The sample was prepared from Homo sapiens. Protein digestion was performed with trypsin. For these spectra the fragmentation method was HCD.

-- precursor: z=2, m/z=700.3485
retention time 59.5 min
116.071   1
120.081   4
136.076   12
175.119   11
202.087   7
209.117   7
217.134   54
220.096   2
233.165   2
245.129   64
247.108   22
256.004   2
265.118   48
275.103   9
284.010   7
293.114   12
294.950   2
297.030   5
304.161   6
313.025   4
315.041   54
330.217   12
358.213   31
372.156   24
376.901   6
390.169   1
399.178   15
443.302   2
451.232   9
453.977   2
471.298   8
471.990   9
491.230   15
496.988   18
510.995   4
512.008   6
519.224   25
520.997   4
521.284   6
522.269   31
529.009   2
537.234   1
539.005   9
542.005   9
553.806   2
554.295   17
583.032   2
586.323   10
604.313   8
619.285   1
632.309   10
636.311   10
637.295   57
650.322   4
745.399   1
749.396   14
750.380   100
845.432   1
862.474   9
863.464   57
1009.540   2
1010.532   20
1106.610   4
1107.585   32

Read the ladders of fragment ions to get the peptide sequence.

Neutral precursor mass: 1398.682 Da, from m/z 700.3485 at charge 2+.

y series (read from the C-terminus; start 19.018, water plus a proton):
y1 175.119: +156.101 = R
y2 304.161: +129.042 = a gap consistent with E
y3 451.232: +147.071 = F
y4 522.269: +71.037 = A
y5 637.295: +115.026 = D
y6 750.380: +113.085 = L/I
y7 863.464: +113.084 = L/I
y8 1010.532: +147.068 = F
y9 1107.585: +97.053 = P
From the final y ion to the whole peptide (MH+): 292.10 = a gap consistent with E + Y

b series, reading in from the N-terminus, initial value a proton (1.007):
b2 293.114: +292.107 = a gap consistent with E + Y
b3 390.169: +97.055 = P
b4 537.234: +147.065 = F
b5 650.322: +113.088 = L/I

Sequence with mass gaps: <gap 292.107>PFLLDAF<gap 129.042>R. L stands for leucine or isoleucine, which have the same mass.

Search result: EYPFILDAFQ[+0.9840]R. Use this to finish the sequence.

- EY: calculated 292.106, observed 292.107
- Q[+0.9840]: calculated 129.043, observed 129.042
Its calculated mass is 1398.682 Da, and the precursor gives 1398.682.

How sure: 0.99
Peak labels: 175.119 [y1], 304.161 [y2], 451.232 [y3], 522.269 [y4], 637.295 [y5], 750.380 [y6], 863.464 [y7], 1010.532 [y8], 1107.585 [y9], 554.295 [y9^2], 293.114 [b2], 390.169 [b3], 537.234 [b4], 650.322 [b5], 619.285 [y5-H2O], 275.103 [b2-H2O], 372.156 [b3-H2O], 519.224 [b4-H2O], 632.309 [b5-H2O], 745.399 [b6-H2O], 265.118 [a2], 217.134 [int PF-CO], 245.129 [int PF], 358.213 [int PFI], 471.298 [int PFIL], 586.323 [int PFILD], 120.081 [F immonium], 136.076 [Y immonium]